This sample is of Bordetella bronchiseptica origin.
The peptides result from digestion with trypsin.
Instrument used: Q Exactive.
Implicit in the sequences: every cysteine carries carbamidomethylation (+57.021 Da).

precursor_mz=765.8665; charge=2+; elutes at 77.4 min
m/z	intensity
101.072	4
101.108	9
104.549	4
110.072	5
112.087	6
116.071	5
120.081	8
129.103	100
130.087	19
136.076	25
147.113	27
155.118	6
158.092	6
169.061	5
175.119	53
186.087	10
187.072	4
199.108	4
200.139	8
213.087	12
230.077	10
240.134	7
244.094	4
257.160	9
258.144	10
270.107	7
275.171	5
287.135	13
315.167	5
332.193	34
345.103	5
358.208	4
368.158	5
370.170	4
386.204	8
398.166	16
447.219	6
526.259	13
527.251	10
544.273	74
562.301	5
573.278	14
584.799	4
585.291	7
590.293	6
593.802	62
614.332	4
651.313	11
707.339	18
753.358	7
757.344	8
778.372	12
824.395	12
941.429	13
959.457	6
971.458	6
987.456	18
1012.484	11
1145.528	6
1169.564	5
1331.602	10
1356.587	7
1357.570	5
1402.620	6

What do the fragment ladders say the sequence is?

Precursor m/z 765.8665, charge 2+, neutral mass 1529.718 Da.

We read the y series from the C-terminus, starting from water plus a proton (19.018):
y1 147.113: +128.095 = K
y2 275.171: +128.058 = Q
y3 332.193: +57.022 = G
y4 447.219: +115.026 = D
y5 544.273: +97.054 = P
y6 707.339: +163.066 = Y
y7 778.372: +71.033 = A
y8 941.429: +163.057 = Y
y10 1145.528: +204.099 = a gap that fits F + G (order open)
y? 1331.602: +186.074 = a gap that fits W, or A + D, or E + G (order open)
y? 1402.620: +71.018 = A
Taking the last y ion from MH+ leaves 128.11 = K

b ladder, starting at 1.007 for a proton, read from the N-terminus:
b2 200.139: +199.132 = a gap that fits A + K (order open)
b3 257.160: +57.021 = G
b4 386.204: +129.044 = E
b6 590.293: +204.089 = a gap that fits F + G (order open)
b7 753.358: +163.065 = Y
b8 824.395: +71.037 = A
b9 987.456: +163.061 = Y

What the steps support is KAGE[204.089]YAYPDGQK; they leave the rest open.

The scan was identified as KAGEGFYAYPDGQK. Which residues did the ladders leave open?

- GF: calculated 204.090, observed 204.089
Its calculated mass is 1529.715 Da, and the precursor gives 1529.718.

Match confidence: confident, 99%
Assigned peaks: 101.072 (Imm-Q), 101.108 (a_1), 120.081 (Imm-F), 129.103 (y_1-H2O), 130.087 (y_1-NH3), 136.076 (Imm-Y), 147.113 (y_1), 158.092 (internal-GQ-CO), 169.061 (internal-GE-H2O), 186.087 (internal-GQ), 187.072 (internal-GE), 200.139 (b_2), 213.087 (internal-PD), 240.134 (b_3-NH3), 244.094 (internal-GEG), 257.160 (b_3), 258.144 (y_2-NH3), 270.107 (internal-PDG), 275.171 (y_2), 315.167 (y_3-NH3), 332.193 (y_3), 358.208 (a_4), 368.158 (internal-GFY), 386.204 (b_4), 398.166 (internal-PDGQ), 447.219 (y_4), 526.259 (y_5-H2O), 527.251 (y_5-NH3), 544.273 (y_5), 562.301 (a_6), 590.293 (b_6), 707.339 (y_6), 753.358 (b_7), 757.344 (parent-NH3(2+)), 778.372 (y_7), 824.395 (b_8), 941.429 (y_8), 959.457 (a_9), 987.456 (b_9), 1145.528 (y_10), 1331.602 (y_12), 1402.620 (y_13)